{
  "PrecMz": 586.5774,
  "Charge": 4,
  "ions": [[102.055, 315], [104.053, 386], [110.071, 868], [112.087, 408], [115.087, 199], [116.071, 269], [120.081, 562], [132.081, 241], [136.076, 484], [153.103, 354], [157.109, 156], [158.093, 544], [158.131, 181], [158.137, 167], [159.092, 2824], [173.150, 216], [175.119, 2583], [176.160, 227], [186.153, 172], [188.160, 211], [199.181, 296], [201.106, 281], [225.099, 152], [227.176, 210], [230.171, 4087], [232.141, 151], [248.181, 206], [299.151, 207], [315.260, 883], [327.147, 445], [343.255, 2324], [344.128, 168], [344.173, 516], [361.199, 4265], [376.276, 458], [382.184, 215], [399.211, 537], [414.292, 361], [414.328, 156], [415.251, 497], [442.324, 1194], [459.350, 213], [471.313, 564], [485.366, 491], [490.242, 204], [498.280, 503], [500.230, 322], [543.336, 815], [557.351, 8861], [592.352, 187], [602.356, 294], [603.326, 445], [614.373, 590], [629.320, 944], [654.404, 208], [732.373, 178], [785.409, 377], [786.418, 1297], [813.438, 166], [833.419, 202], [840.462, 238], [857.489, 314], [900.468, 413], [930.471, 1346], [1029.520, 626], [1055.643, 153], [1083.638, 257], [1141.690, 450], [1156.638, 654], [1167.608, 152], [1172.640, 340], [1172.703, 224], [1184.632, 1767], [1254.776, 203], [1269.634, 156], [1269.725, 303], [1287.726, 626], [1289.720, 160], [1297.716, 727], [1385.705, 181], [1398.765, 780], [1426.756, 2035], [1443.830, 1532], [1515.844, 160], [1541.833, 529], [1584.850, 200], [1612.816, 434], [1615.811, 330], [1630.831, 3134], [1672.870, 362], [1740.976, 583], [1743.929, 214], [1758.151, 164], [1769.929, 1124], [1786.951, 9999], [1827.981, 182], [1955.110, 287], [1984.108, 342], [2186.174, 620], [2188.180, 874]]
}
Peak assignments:
imm(E) 102.055
imm(M) 104.053
imm(R-NH3) 112.087
y1-H2O 157.109
y1-NH3 158.093
imm(W) 159.092
y1 175.119
whole tag 230.171
a1 315.260
b1 343.255
int. DPM 344.128
y2-NH3 344.173
y2 361.199
a2 414.328
b2 442.324
y3 490.242
int. PMDR 500.230
b3 557.351
y4 603.326
b4 654.404
y5 732.373
y6 833.419
int. PMDRK(tmt) 857.489
b6 900.468
y7 930.471
y8-H2O 1269.725
y8 1287.726
y9 1443.830
y10-NH3 1541.833
y11-NH3 1672.870
b11 1740.976
y12-NH3 1769.929
y12 1786.951
Suggested sequence: (tmt)-LVDPMDRK(tmt)PTEIEWR
Match confidence: very high
Modifications: a TMT 6/10/11-plex tag on the N-terminus and a TMT 6/10/11-plex tag on K8
Molecular formula: C99[13C]8H173N25[15N]2O29S
Theoretical neutral mass: 2342.2822 Da
Precursor mass error: -0.7 ppm
Explained intensity: 61%
Backbone bonds with an ion: 13 of 14
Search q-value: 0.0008
Protein: Large ribosomal subunit protein uL24m (MRPL24, Q96A35)
Protein positions: 122-136
Organism: Homo sapiens
Precursor neutral mass: 2342.280 Da
Stretches of unproven order: M5-D6

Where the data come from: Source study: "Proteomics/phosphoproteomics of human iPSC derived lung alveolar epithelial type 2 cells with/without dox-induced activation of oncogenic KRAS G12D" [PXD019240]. The sample under study is from Homo sapiens. Digestion enzyme: trypsin. The experiment used Q Exactive HF-X as its mass spectrometer. Processing: isotope clusters collapsed and converted to charge 1; other peaks left as measured.